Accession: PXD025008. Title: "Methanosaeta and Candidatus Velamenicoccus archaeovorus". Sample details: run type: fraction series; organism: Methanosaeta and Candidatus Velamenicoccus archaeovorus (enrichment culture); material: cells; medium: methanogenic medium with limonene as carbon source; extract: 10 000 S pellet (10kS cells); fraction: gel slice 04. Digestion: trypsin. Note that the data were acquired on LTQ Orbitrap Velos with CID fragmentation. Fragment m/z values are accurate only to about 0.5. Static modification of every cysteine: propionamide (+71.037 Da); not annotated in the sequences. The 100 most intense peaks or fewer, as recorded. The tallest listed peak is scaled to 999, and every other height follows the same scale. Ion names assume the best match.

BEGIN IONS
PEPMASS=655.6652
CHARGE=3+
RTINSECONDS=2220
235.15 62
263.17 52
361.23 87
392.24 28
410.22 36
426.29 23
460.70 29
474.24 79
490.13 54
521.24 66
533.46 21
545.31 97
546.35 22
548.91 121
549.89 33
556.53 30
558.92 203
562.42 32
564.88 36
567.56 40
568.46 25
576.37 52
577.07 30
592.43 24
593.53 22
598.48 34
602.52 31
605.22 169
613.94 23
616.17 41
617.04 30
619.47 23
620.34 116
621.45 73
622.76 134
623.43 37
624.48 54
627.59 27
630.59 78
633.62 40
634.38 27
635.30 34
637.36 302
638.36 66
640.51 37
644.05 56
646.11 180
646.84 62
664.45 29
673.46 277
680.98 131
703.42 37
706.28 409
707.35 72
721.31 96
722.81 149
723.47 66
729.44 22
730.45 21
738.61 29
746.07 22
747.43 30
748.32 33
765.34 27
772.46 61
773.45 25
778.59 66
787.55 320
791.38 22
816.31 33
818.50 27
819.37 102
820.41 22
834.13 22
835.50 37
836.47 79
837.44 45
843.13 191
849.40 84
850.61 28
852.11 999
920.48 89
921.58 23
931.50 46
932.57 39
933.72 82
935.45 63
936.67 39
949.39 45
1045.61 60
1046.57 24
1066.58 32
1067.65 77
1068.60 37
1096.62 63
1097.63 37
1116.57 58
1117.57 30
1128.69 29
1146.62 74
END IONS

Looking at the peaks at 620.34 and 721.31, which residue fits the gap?
For a gap of 100.97, the match is threonine (T), with residue mass 101.05.

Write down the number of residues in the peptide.
It has 17 residues.

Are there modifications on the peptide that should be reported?
Nope.

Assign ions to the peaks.
490.13 -> y4; 605.22 -> y5 +D; 706.28 -> y6 +T; 819.37 -> y7 +I; 920.48 -> y8 +T; 460.70 -> y8++; 1116.57 -> y10 +PV; 558.92 -> y10++; 673.46 -> y12++ +TK; 722.81 -> y13++ +V; 787.55 -> y14++ +E; 852.11 -> y15++ +E; 933.72 -> y16++ +Y; 263.17 -> b2 +VY; 392.24 -> b3 +E; 521.24 -> b4 +E; 620.34 -> b5 +V; 721.31 -> b6 +T; 361.23 -> b6++; 849.40 -> b7 +K; 1045.61 -> b9 +PV; 1146.62 -> b10 +T; 680.98 -> b12++ +IT; 843.13 -> y15-H2O++; 235.15 -> a2; 622.76 -> y11++ or y16+++; 707.35 -> y6 13C; 820.41 -> y7 13C; 921.58 -> y8 13C; 1046.57 -> b9 13C; 1117.57 -> y10 13C

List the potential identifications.
* VYEEVTKPVTITDDEAR: 99%